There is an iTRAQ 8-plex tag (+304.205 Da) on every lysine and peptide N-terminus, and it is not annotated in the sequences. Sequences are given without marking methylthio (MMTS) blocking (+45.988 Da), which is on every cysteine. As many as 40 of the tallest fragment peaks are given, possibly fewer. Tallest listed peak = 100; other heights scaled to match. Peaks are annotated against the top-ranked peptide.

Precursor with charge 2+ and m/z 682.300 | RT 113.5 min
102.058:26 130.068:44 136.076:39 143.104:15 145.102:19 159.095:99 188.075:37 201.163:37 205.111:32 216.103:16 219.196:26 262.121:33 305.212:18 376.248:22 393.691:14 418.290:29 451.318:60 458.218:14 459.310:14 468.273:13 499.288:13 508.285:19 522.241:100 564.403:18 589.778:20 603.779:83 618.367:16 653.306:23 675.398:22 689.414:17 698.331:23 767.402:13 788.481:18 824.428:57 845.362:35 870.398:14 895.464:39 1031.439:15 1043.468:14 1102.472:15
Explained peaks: 262.121 y2+; 468.273 b1+; 698.331 b3+; 845.362 b4+; 1031.439 b5+; 1102.472 b6+; 136.076 Imm-Y; 305.212 whole tag
Match: YDDM(+15.99)WAGW, medium
Neutral mass: 1362.585 Da

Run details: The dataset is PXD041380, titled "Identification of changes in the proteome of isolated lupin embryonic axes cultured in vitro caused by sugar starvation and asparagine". Species in the dataset: Lupinus albus and Lupinus mutabilis. Recorded for this sample: material: embryonic axes; time: 96 h in vitro culture; medium: Heller medium. The peptides come from proteins digested with trypsin. Which instrument? Q Exactive.